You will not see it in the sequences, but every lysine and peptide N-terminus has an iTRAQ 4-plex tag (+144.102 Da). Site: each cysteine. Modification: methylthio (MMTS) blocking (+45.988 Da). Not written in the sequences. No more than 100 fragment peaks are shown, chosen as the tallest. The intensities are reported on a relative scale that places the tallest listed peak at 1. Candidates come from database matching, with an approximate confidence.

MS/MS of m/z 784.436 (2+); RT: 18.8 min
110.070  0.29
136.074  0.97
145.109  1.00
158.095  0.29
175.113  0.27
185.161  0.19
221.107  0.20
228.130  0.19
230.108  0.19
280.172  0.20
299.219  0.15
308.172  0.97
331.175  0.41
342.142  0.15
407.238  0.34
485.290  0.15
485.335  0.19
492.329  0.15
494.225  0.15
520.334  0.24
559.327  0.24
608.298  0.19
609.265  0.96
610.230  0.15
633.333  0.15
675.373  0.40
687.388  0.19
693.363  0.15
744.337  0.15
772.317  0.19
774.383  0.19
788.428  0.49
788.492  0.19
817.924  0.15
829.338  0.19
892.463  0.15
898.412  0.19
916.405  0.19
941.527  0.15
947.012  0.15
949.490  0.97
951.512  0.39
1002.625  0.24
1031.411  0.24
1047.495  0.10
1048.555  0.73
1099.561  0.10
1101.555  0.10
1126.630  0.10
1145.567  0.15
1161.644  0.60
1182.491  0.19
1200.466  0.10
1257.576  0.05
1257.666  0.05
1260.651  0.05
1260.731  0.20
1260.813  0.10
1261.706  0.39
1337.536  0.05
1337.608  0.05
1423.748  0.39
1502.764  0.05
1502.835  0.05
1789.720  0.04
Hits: {"YVIVGGGVAAGYAAR": 0.99}
Modifications: only the fixed ones | Chemical formula: C69[13C]3H114N19[15N]O19 | Calculated monoisotopic mass: 1566.8640 Da | Bonds covered: 7 of 14 | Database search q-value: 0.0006 | From protein: monodehydroascorbate reductase (NADH) (COLO4_29787, A0A1R3HD85) | Residues: 8-22 | Species: Corchorus olitorius | Observed mass: 1566.857 Da | Order not fixed by the main ion series: G6-A9, A10-A14
Ions assigned: whole tag (145.11); y11 (949.49); immonium Y (136.07); b1 (308.17); y12 (1048.56); y13 (1161.64); b2 (407.24); y1-NH3 (158.10); y1 (175.11); b3 (520.33); a1 (280.17); y14 (1260.73); internal GVA (228.13); y6 (608.30); y10 (892.46); a3 (492.33)

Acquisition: Origin (species): Corchorus olitorius. Conditions of this sample: run type: fraction series; material: seedling extracellular matrix; extract: CaCl2-extracted cell wall proteins; itraq mix: uninfected control (114), Macrophomina phaseolina infected 24 h (115), 48 h (116), 96 h (117); fraction: SCX fraction 5. Enzyme: trypsin. The data come from TripleTOF 6600.